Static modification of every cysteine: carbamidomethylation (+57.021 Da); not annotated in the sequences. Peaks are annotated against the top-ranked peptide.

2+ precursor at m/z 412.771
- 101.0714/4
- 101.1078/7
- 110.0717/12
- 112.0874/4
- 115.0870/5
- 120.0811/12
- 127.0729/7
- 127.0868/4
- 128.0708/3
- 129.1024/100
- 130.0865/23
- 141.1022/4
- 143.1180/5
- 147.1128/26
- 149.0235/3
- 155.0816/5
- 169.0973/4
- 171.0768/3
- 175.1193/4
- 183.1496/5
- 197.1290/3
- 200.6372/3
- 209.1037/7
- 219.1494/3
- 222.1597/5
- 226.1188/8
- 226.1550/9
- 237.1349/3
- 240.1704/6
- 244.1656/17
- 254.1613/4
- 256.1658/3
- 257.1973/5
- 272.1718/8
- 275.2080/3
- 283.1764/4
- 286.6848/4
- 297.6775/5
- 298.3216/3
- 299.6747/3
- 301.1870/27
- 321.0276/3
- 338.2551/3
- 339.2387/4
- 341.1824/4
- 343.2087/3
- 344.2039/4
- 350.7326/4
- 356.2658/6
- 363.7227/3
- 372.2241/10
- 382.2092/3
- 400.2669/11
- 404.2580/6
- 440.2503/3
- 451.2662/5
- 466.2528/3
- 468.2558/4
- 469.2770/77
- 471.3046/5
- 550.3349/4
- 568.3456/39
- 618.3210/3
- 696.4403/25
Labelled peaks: [(147.1128, "y1 +K"), (244.1656, "y2 +P"), (301.1870, "y3 +G"), (372.2241, "y4 +A"), (469.2770, "y5 +P"), (568.3456, "y6 +V"), (696.4403, "y7 +K"), (257.1973, "b2 +KK"), (356.2658, "b3 +V"), (129.1024, "y1-H2O"), (130.0865, "y1-NH3"), (226.1550, "y2-H2O"), (283.1764, "y3-H2O"), (240.1704, "b2-NH3"), (338.2551, "b3-H2O"), (339.2387, "b3-NH3"), (101.1078, "a1"), (404.2580, "precursor-NH3^2"), (127.0868, "int GP-CO"), (141.1022, "int PA-CO"), (155.0816, "int GP"), (169.0973, "int PA"), (197.1290, "int VP"), (226.1188, "int PAG")]
Suggested sequence: KKVPAGPK
How sure: confident
Source protein: Large ribosomal subunit protein uL30 (Rpl7, P14148) | Position in protein: 20-27 | Order taken from the database: none

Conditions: Sample organism: Mus musculus. Sample details: fraction: SAX fraction pH 11. For digestion, trypsin was used. Precursors were fragmented using HCD.